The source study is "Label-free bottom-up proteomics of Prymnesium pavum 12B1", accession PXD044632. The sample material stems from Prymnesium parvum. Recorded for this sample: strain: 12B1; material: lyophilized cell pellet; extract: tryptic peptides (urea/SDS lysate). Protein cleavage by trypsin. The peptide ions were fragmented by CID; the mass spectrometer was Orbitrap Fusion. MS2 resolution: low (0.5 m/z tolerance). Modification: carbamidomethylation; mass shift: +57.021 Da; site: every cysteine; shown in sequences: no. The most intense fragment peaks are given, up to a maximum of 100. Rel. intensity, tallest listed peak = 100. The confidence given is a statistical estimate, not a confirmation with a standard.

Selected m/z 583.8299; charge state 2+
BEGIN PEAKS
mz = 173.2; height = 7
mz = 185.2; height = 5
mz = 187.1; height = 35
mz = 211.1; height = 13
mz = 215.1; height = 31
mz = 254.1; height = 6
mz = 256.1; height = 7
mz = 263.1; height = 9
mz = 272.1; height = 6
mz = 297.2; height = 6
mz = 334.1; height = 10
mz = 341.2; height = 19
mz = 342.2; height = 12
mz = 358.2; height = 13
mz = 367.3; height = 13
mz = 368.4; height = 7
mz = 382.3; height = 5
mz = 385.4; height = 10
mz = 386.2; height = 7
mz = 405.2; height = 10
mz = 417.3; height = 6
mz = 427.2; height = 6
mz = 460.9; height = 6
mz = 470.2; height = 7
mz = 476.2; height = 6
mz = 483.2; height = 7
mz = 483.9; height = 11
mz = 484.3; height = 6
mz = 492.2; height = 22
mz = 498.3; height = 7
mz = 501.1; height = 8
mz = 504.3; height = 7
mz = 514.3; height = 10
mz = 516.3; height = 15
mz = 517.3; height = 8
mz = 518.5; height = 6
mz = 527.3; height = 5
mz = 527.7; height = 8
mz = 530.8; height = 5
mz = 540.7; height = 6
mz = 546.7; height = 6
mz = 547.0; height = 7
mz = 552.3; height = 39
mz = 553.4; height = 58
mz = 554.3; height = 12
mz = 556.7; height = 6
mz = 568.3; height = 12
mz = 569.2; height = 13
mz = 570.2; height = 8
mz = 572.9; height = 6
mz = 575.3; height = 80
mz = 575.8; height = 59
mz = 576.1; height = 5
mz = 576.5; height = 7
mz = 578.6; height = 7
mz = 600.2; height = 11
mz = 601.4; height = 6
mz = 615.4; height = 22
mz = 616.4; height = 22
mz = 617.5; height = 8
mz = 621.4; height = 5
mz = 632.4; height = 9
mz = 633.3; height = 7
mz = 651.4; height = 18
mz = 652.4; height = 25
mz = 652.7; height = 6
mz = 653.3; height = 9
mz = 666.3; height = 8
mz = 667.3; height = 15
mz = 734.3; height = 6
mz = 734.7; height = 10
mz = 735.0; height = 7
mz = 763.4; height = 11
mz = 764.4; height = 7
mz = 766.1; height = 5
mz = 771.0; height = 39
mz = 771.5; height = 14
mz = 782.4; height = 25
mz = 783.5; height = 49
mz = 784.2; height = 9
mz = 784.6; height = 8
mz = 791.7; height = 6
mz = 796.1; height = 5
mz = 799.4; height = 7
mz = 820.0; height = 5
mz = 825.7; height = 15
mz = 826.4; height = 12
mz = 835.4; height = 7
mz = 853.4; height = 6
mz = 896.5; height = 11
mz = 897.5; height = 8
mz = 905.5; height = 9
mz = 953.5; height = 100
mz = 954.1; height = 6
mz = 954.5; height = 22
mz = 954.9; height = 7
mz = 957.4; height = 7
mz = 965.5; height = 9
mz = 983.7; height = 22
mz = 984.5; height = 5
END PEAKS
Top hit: LASLMVPNPPK (0.99)
Modified residues: none; Formula: C53H91N13O14S; Theoretical neutral mass: 1165.6529 Da; Precursor error: -6.6 ppm; Share of listed intensity explained: 25%; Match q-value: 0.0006; Source protein: Acetyl-CoA carboxylase (AB1Y20_014521, A0AB34IBJ9); Position in protein: 1229-1239
Explained peaks:
575.3  precursor-H2O++
575.8  precursor-NH3++
552.3  y5
782.4  y7
615.4  b6
341.2  y3
651.4  y6
516.3  b5
367.3  b4-H2O
385.4  b4
905.5  b9-H2O
498.3  b5-H2O
254.1  b3-H2O
272.1  b3
185.2  b2